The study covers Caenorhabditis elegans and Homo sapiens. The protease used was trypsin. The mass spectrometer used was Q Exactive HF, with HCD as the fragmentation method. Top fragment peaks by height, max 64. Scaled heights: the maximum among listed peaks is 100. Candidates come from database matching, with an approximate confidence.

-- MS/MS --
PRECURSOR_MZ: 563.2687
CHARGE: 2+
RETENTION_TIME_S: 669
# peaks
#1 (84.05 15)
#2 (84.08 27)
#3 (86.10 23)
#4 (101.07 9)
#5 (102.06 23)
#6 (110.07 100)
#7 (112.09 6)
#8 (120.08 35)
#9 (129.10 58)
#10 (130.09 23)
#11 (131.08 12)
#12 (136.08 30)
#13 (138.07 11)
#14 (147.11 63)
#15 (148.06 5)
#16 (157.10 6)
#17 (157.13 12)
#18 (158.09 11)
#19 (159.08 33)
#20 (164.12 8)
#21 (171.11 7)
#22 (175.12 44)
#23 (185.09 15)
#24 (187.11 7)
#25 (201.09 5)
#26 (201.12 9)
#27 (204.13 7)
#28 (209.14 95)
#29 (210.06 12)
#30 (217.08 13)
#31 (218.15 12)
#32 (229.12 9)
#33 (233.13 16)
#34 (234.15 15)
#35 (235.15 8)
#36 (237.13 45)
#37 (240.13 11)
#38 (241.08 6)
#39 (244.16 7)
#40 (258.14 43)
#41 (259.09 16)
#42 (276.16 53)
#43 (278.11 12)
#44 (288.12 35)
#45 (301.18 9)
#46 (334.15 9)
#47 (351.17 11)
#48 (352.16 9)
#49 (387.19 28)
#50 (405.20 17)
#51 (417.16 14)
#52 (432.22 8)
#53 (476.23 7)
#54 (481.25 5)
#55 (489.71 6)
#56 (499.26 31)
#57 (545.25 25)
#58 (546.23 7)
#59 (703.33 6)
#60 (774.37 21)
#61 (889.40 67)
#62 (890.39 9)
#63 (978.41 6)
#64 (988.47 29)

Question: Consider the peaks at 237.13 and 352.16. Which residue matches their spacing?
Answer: The gap equals 115.03 and corresponds to aspartate (D), which has a residue mass of 115.03.

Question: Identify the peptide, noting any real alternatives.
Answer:
1. HVDAAAEQER	0.99

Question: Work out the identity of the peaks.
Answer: 84.05 -> Imm-E-H2O | 101.07 -> Imm-Q | 102.06 -> Imm-E | 110.07 -> Imm-H | 112.09 -> Imm-R-NH3 | 158.09 -> y1-NH3+ | 175.12 -> y1+ | 209.14 -> a2+ | 237.13 -> b2+ | 334.15 -> b3-H2O+ | 352.16 -> b3+ | 432.22 -> y3+ | 476.23 -> b5-H2O+ | 703.33 -> y6+ | 774.37 -> y7+ | 889.40 -> y8+ | 988.47 -> y9+

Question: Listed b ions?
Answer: b2 and b3.

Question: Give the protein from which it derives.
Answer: CRIB domain-containing protein (wsp-1, Q8MQE6, Caenorhabditis elegans), residues 723 to 732.

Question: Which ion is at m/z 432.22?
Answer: Peak m/z 432.22 -> y3+: the last 3 residues (QER), charge 1+.